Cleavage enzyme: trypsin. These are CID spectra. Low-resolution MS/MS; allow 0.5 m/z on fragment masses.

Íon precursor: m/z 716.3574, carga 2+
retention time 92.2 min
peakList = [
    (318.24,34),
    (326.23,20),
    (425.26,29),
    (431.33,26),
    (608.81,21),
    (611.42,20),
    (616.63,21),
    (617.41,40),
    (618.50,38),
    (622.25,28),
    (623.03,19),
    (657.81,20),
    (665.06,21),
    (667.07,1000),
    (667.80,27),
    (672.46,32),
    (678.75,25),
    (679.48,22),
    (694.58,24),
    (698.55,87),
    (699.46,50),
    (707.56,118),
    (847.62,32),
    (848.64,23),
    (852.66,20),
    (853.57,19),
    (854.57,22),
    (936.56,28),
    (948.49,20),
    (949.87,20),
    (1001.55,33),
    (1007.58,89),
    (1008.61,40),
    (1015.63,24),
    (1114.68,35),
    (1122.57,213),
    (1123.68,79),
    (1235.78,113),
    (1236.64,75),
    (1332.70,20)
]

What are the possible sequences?
VPIDC[+57.0215]ETWIYK[+8.0142] - high, 99%

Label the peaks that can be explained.
y2 (318.24), y3 (431.33), y4 (617.41), y6 (847.62), y7 (1007.58), y8 (1122.57), y9 (1235.78), y10 (1332.70), y10^2 (667.07), b4 (425.26), b8 (1001.55), b9 (1114.68), precursor-H2O^2 (707.56), y7 M+1 (1008.61), y8 M+1 (1123.68), y9 M+1 (1236.64)